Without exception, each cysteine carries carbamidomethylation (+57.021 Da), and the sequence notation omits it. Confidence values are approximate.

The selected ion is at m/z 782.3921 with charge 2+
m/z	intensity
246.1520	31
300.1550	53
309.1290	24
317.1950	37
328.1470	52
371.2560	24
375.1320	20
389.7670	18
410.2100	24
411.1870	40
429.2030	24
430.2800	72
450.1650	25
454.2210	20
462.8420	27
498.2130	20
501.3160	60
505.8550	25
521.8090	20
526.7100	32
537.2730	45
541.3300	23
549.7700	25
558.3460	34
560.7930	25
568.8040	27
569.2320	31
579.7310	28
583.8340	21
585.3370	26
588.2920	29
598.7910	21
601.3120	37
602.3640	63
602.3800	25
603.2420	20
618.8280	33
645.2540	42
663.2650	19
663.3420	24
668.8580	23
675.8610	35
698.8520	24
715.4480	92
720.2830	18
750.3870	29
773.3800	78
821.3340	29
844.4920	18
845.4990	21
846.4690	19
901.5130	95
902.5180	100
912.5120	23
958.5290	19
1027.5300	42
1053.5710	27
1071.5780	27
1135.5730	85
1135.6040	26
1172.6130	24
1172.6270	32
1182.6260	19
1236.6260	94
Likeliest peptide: [Acetyl]-ADVTSM[Oxidation]GEITAIAAR (confidence 99%)
Formula: C64H110N18O25S | Precursor error: +5.5 ppm | Matched intensity: 55% | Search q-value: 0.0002
What each peak is: 246.1520 [y2], 300.1550 [a3], 317.1950 [y3], 328.1470 [b3], 411.1870 [b4-H2O], 429.2030 [b4], 430.2800 [y4], 498.2130 [b5-H2O], 501.3160 [y5], 585.3370 [y6-NH3], 602.3640 [y6], 618.8280 [y12++], 645.2540 [b6-H2O], 663.2650 [b6], 715.4480 [y7], 720.2830 [b7], 750.3870 [prec-CH4SO++], 773.3800 [prec-H2O++], 844.4920 [y8], 901.5130 [y9], 902.5180 [y9 iso1], 1071.5780 [y11-CH4SO], 1135.5730 [y11], 1172.6270 [y12-CH4SO], 1236.6260 [y12]

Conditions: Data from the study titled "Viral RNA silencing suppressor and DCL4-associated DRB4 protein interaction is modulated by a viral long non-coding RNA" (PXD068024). The sample was sourced from Nicotiana benthamiana. The enzyme used for digestion was trypsin.